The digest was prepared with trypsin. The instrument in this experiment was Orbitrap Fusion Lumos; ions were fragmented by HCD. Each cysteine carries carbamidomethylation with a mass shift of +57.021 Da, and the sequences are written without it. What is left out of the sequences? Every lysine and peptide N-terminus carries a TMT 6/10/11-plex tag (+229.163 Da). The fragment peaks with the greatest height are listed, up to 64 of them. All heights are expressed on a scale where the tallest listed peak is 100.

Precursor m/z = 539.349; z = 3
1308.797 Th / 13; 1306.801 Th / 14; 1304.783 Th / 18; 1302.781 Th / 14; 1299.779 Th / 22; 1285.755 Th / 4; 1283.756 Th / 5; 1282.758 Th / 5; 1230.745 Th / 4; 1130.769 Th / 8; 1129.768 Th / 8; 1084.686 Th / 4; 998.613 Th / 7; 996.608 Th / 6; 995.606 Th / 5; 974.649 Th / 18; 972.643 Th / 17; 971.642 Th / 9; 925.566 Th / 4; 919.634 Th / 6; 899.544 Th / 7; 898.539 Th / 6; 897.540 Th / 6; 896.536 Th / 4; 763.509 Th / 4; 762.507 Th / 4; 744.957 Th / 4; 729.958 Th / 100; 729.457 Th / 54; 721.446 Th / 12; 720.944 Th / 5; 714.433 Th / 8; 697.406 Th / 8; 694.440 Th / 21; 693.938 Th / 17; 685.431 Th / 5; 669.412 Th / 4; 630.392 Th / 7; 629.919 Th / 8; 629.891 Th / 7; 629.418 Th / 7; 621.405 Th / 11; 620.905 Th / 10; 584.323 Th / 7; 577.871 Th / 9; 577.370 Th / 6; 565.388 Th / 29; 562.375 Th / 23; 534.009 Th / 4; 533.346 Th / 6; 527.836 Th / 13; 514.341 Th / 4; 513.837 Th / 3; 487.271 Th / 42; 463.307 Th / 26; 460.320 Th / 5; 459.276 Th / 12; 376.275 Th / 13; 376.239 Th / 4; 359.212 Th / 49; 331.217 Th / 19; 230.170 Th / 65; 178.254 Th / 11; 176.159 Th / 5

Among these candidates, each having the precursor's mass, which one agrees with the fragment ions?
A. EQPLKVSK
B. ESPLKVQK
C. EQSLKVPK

Answer: A (EQPLKVSK). The matched b and y ions number 14 for A, 4 for B and 7 for C.

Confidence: 99%
Ions assigned:
376.275: y(1)
463.307: y(2)
562.375: y(3)
919.634: y(4)
460.320: y(4)^2
1129.768: y(6)
565.388: y(6)^2
629.418: y(7)^2
359.212: b(1)
487.271: b(2)
584.323: b(3)
697.406: b(4)
527.836: b(5)^2
577.370: b(6)^2
331.217: a(1)
459.276: a(2)
669.412: a(4)
533.346: parent-H2O^3
230.170: whole tag
577.871: b(6)^2+i
629.919: y(7)^2+i
1130.769: y(6)+i